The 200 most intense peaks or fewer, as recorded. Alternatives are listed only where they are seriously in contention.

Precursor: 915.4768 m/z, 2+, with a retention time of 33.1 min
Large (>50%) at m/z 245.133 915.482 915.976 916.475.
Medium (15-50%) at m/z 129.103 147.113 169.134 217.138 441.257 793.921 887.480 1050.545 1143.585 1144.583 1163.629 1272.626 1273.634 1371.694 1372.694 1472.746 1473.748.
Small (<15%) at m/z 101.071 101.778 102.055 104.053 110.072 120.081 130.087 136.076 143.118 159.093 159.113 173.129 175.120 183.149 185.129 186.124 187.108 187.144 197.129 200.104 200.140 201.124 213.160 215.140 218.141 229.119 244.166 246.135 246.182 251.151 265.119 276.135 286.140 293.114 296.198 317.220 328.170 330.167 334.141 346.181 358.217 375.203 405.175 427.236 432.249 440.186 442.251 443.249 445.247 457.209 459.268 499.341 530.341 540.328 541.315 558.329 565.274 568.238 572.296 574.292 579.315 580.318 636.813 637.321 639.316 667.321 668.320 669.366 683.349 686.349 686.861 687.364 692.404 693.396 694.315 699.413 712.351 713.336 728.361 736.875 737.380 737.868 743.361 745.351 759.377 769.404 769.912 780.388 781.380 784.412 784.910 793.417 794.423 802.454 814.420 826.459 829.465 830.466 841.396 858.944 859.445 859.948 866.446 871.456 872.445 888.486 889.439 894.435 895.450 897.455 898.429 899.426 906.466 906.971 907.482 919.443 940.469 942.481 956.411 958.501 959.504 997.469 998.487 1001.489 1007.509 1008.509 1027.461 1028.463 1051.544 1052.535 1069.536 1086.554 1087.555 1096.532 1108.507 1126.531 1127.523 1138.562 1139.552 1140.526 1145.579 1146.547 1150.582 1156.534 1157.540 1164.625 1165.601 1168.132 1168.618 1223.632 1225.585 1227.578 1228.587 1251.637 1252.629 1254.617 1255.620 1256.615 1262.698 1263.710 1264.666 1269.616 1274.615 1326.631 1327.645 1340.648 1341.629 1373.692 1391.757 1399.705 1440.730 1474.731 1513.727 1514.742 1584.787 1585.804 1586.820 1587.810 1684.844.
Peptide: LMLTVEGQEHLFDAVK (90%)
Chemical formula: C82H132N20O25S | Precursor mass error: -0.1 ppm | Share of listed intensity explained: 65% | Cleavages seen: 15 of 15 | Protein: Acetolactate synthase small subunit (ilvN-1, Q72EF2) | Protein positions: 46-61 | Order not fixed by the main ion series: none
Assignments:
- y1, 147.113
- y2, 246.182
- y3, 317.220
- y4, 432.249
- y5, 579.315
- y6, 692.404
- y7, 829.465
- y8, 958.501
- y9, 1086.554
- y10, 1143.585
- y10++, 572.296
- y11, 1272.626
- y11++, 636.813
- y12, 1371.694
- y12++, 686.349
- y13, 1472.746
- y13++, 736.875
- y14++, 793.417
- y15++, 858.944
- b2, 245.133
- b3, 358.217
- b4, 459.268
- b5, 558.329
- b8, 872.445
- b9, 1001.489
- b10, 1138.562
- b11, 1251.637
- b13, 1513.727
- b14, 1584.787
- y1-H2O, 129.103
- y1-NH3, 130.087
- y9-NH3, 1069.536
- y11-H2O, 1254.617
- y13-NH3++, 728.361
- y14-H2O++, 784.412
- y14-NH3++, 784.910
- b4-H2O, 441.257
- b5-H2O, 540.328
- b6-H2O, 669.366
- a2, 217.138
- a5, 530.341
- precursor-H2O++, 906.466
- precursor-NH3++, 906.971
- precursor++, 915.482
- int. TV-CO, 173.129
- int. LT-CO, 187.144
- int. LT-H2O, 197.129
- int. TV, 201.124
- int. LT, 215.140
- int. VE, 229.119
- int. HL, 251.151
- int. VEG, 286.140
- int. MLT-H2O, 328.170
- int. TVE, 330.167
- int. FDA, 334.141
- int. MLT, 346.181
- int. LTVE, 443.249
- int. MLTV, 445.247
- immonium Q, 101.071
- immonium E, 102.055
- immonium M, 104.053
- immonium H, 110.072
- immonium F, 120.081
- a2 isotope, 218.141
- b2 isotope, 246.135
- y5 isotope, 580.318
- y13++ isotope, 737.380
- y14++ isotope, 793.921
- y14++ 2nd isotope, 794.423
- y7 isotope, 830.466
- y15++ isotope, 859.445
- y15++ 2nd isotope, 859.948
- precursor++ isotope, 915.976
- precursor++ 2nd isotope, 916.475
- y8 isotope, 959.504
- y9 isotope, 1087.555
- y10 isotope, 1144.583
- y10 2nd isotope, 1145.579
- y11-H2O isotope, 1255.620
- y11-H2O 2nd isotope, 1256.615
- y11 isotope, 1273.634
- y12 isotope, 1372.694
- y12 2nd isotope, 1373.692
- y13 isotope, 1473.748
- b13 isotope, 1514.742
Probably co-isolated: YEFQVLYGMAEPVRK, 2+, precursor 915.47. Ions: b2 293.114, b3 440.186, b4 568.238, y6 699.413, y8 887.480, y9 1050.545, y10 1163.629, y11 1262.698

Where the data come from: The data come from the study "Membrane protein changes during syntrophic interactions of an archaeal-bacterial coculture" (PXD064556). Organisms in this study: Nitratidesulfovibrio vulgaris str. Hildenborough and Methanococcus maripaludis S2. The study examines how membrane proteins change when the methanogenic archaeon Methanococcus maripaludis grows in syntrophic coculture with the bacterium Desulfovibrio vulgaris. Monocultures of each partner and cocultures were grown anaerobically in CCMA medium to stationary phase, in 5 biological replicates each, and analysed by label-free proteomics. The sample: material: whole cells; medium: CCMA medium, anaerobic, 37 °C; time: stationary phase. Digestion enzyme: trypsin. The peptide ions were fragmented by HCD; the mass spectrometer was Orbitrap Exploris 480.